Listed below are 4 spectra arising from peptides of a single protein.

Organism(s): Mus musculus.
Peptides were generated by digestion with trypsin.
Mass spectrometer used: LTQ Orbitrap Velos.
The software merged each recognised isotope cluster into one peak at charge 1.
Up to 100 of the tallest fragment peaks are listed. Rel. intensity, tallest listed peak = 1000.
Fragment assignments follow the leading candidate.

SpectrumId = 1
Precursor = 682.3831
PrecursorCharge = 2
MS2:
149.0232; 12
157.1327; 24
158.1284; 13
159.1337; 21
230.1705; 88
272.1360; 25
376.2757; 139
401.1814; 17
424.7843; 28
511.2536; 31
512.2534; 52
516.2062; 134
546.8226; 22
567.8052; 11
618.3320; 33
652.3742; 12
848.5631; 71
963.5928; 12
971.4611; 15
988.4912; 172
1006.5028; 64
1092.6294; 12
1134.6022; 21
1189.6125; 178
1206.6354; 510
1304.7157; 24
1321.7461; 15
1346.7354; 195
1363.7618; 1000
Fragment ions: 376.2757 is y1, 848.5631 is y3, 963.5928 is y4, 1092.6294 is y5, 546.8226 is y5(2+), 272.1360 is b2, 401.1814 is b3, 516.2062 is b4, 988.4912 is b6, 971.4611 is b6-NH3, 1363.7618 is precursor, 230.1705 is cleaved tag
Candidates, best first:
- RDEDK[TMT6plex]DK[TMT6plex]: 95%

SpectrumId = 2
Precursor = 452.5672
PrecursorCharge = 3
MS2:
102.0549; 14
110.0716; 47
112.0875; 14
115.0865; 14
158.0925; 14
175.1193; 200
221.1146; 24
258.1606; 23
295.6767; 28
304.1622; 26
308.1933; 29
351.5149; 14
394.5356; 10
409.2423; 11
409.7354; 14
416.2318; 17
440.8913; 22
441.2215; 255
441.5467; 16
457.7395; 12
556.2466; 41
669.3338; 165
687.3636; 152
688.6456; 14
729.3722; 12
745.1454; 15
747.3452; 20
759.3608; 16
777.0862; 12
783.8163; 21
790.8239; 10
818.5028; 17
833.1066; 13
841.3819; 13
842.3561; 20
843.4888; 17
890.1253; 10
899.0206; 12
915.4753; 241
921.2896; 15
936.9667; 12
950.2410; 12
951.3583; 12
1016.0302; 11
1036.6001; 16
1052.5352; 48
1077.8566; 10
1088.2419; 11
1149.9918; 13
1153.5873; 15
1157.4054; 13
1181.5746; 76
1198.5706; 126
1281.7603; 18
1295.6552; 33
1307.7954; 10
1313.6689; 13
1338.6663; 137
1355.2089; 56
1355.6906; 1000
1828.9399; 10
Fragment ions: 175.1193 is y1, 304.1622 is y2, 441.2215 is y3, 221.1146 is y3(2+), 556.2466 is y4, 669.3338 is y5, 841.3819 is y7, 258.1606 is b2(2+), 687.3636 is b4, 915.4753 is b6, 1052.5352 is b7, 1181.5746 is b8, 158.0925 is y1-NH3, 1153.5873 is a8, 1355.6906 is precursor, 102.0549 is imm E, 110.0716 is imm H, 112.0875 is imm R-NH3
Candidates, best first:
- [TMT6plex]-ERGDIN[Deamidated]HER: 99%

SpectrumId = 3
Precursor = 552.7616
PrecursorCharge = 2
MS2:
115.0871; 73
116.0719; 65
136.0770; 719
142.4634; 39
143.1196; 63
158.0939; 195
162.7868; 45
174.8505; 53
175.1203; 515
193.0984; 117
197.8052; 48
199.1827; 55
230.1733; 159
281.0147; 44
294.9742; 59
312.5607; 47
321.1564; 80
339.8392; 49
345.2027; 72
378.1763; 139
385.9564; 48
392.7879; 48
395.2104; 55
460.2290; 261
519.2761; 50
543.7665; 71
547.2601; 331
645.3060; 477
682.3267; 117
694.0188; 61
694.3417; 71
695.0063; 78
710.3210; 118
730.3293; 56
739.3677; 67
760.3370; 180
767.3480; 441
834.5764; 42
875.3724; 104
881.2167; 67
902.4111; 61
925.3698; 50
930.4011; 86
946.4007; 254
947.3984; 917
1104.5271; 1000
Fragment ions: 175.1203 is y1, 395.2104 is y3, 645.3060 is y5, 760.3370 is y6, 345.2027 is b1, 460.2290 is b2, 547.2601 is b3, 710.3210 is b4, 767.3480 is b5, 930.4011 is b6, 158.0939 is y1-NH3, 321.1564 is y2-NH3, 378.1763 is y3-NH3, 519.2761 is a3, 682.3267 is a4, 543.7665 is precursor-H2O(2+), 1104.5271 is precursor, 136.0770 is imm Y, 230.1733 is cleaved tag
Candidates, best first:
- [TMT6plex]-DDSYGYR: 98%

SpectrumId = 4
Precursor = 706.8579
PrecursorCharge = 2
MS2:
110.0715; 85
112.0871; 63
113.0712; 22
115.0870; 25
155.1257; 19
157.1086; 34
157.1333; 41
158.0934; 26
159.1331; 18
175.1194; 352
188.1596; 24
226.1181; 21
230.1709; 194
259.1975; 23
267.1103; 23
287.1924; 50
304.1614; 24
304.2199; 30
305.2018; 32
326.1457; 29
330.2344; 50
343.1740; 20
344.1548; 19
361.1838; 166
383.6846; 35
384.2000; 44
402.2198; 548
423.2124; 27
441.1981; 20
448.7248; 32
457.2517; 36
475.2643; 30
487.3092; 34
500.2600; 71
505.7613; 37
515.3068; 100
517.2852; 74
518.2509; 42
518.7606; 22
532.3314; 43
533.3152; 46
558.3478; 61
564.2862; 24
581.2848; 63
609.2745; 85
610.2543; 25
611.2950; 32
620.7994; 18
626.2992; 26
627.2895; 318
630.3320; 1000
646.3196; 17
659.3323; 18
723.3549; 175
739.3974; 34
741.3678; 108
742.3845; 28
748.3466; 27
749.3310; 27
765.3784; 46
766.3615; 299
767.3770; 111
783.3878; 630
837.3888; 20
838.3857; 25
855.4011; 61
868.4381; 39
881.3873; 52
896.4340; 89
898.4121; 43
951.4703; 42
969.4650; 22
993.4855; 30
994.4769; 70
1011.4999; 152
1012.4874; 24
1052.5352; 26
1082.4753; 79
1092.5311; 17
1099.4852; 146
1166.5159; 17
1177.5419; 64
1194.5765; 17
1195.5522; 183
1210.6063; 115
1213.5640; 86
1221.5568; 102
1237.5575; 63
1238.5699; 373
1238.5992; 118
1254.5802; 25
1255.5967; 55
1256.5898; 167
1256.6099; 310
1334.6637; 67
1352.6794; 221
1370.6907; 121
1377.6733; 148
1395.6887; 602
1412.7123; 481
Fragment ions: 175.1194 is y1, 304.1614 is y2, 361.1838 is y3, 517.2852 is y4, 783.3878 is y6, 898.4121 is y7, 1011.4999 is y8, 287.1924 is b1, 402.2198 is b2, 515.3068 is b3, 630.3320 is b4, 384.2000 is b5(2+), 896.4340 is b6, 448.7248 is b6(2+), 1052.5352 is b7, 1238.5992 is b9, 157.1086 is y1-H2O, 158.0934 is y1-NH3, 343.1740 is y3-H2O, 344.1548 is y3-NH3, 500.2600 is y4-NH3, 765.3784 is y6-H2O, 766.3615 is y6-NH3, 383.6846 is y6-NH3(2+), 881.3873 is y7-NH3, 441.1981 is y7-NH3(2+), 993.4855 is y8-H2O, 994.4769 is y8-NH3, 1092.5311 is b8-NH3, 611.2950 is b9-NH3(2+), 259.1975 is a1, 487.3092 is a3, 868.4381 is a6, 1210.6063 is a9, 1412.7123 is precursor, 267.1103 is internal HE, 423.2124 is internal HER, 110.0715 is imm H, 112.0871 is imm R-NH3, 230.1709 is cleaved tag
Candidates, best first:
- [TMT6plex]-GDIN[Deamidated]HERGER: 99%

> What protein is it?
Sodium/potassium-transporting ATPase subunit beta-1 (Atp1b1, P14094).

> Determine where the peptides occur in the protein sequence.
ERGDINHER (135-143), GDINHERGER (137-146), DDSYGYR (164-170), RDEDKDK (218-224).

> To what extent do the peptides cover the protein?
The peptides include 26 of the 304 residues of the protein (9%).